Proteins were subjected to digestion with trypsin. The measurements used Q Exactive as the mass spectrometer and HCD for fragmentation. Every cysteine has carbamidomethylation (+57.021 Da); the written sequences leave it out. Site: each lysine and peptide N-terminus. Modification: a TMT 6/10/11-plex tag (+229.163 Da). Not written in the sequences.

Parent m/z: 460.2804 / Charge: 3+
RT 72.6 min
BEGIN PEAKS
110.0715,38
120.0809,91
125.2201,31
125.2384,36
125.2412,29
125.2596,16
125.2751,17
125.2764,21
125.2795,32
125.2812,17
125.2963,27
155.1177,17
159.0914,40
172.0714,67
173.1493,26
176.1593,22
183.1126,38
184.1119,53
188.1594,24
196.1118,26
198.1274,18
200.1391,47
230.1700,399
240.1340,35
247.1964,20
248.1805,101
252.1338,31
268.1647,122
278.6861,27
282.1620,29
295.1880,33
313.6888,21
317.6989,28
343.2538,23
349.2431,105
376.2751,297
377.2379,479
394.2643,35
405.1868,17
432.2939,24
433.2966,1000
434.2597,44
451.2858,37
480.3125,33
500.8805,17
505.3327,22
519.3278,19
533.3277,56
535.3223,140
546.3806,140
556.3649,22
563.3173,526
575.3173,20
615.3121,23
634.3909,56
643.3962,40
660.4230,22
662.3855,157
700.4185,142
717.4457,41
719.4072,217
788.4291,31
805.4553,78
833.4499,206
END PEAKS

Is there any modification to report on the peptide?
Nope.

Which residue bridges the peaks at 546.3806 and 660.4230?
For a gap of 114.0424, the match is asparagine (N), with residue mass 114.0429.

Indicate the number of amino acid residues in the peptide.
Residue count: 8.

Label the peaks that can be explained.
120.0809: immonium F | 159.0914: immonium W | 172.0714: internal-GN | 230.1700: tag ion | 349.2431: a1 | 376.2751: y1 | 377.2379: b1 | 433.2966: y2 | 535.3223: a2 | 546.3806: y3 | 563.3173: b2 | 634.3909: a3 | 643.3962: y4-NH3 | 660.4230: y4 | 662.3855: b3 | 700.4185: y5-NH3 | 717.4457: y5 | 719.4072: b4 | 805.4553: a5 | 833.4499: b5

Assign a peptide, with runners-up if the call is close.
FWVGNLGK (very high, 99%)

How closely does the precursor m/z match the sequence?
The calculated m/z comes out at 460.2798, for an error of +1.4 ppm.

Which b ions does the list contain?
b1, b2, b3, b4 and b5.

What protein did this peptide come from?
Acyl-coenzyme A oxidase (ACOX3, A0A8C5A5N6), residues 227 to 234.